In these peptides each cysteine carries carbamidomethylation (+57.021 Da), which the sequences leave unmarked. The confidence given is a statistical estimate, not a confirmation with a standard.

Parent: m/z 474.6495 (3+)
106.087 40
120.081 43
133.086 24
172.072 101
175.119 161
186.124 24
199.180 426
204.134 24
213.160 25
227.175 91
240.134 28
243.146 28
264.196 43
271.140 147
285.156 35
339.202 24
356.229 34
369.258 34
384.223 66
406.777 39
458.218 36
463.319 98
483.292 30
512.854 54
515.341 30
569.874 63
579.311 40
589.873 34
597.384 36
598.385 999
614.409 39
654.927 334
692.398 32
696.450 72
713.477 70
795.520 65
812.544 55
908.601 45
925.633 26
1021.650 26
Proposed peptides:
#1 LLGNVLVVVLARR - confident
Mods: none; Calculated mass: 1420.9242 Da; Share of listed intensity explained: 86%; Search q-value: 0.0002; Protein: Hemoglobin fetal subunit beta (P02081); Residues: 104-116; Species: Bos taurus; Precursor neutral mass: 1420.927 Da; Residues whose order the peaks leave open: L10-R12
Annotated peaks: int(GN) 172.07, y1 175.12, a2 199.18, int(VL) 213.16, b2 227.18, int(GNV) 271.14, int(LGN) 285.16, int(LGNV) 384.22, y7(2+) 406.78, y8(2+) 463.32, y9(2+) 512.85, y4 515.34, y10(2+) 569.87, y11-NH3(2+) 589.87, y5-NH3 597.38, y11(2+) 598.39, y5 614.41, y12(2+) 654.93, y6-NH3 696.45, y6 713.48, y7-NH3 795.52, y7 812.54, y8-NH3 908.60, y8 925.63

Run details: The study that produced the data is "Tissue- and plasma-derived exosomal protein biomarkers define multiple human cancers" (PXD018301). Species listed for the study: Homo sapiens and Mus musculus. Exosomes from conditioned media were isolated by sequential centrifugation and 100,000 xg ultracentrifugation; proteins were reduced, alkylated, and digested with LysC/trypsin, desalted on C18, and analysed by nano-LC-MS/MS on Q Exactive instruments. Sample conditions: strain: 4T1 (breast cancer cell line); material: exosomes from cell culture supernatant; extract: sequential ultracentrifugation, tryptic digest. The digestion used trypsin. Precursors were fragmented using HCD.